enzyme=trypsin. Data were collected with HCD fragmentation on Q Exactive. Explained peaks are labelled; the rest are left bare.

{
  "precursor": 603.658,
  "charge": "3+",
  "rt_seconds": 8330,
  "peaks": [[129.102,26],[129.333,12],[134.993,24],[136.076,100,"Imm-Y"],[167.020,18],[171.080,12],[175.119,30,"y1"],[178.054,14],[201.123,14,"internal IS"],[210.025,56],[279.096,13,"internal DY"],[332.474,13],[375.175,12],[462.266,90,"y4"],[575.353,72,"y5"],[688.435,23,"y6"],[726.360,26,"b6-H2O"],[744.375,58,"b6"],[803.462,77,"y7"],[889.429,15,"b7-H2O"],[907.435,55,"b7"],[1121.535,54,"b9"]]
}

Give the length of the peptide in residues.
It contains 15 residues.

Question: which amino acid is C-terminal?
Arginine (R)

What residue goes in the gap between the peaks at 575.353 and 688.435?
Taking the difference yields 113.082, in agreement with leucine or isoleucine (L/I), residue mass 113.084.

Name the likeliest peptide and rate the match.
ELRVMDYVDLISSLR
Confidence: 99%
Could also be: nothing close